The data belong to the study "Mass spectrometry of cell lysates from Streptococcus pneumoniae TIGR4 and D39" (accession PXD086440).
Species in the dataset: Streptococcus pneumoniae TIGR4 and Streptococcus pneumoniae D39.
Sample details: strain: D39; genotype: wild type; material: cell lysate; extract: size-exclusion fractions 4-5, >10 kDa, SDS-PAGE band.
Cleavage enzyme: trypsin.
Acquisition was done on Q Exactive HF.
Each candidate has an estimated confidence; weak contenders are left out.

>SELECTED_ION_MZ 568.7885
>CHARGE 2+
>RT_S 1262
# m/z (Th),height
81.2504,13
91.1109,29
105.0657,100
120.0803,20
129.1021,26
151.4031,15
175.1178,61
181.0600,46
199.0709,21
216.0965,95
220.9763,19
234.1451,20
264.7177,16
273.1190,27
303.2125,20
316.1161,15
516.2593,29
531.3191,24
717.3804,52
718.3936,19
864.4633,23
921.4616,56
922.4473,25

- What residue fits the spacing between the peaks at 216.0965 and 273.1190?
  A difference of 57.0225 is observed; it matches glycine (G), residue mass 57.0215.

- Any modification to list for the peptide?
  The answer is no.

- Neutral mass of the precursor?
  Using (m/z − 1.00728) × 2, the mass is 1135.562 Da.

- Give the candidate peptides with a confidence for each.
  SQGFGEEVKR
Certainty: 0.99
Competing matches: none in contention

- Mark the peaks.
  b2 216.10
y1 175.12
y8 921.46
y6 717.38
y9-H2O 2+ 516.26
b3 273.12
y4 531.32
y7 864.46
b2-NH3 199.07
y2 303.21
imm F 120.08

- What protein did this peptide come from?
  Glutamyl-tRNA(Gln) amidotransferase subunit A (gatA, Q04M41, Streptococcus pneumoniae), residues 346 to 355.

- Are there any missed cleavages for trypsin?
  1: after K9.

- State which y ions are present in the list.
  y1, y2, y4, y6, y7 and y8.

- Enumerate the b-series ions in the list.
  b2 and b3.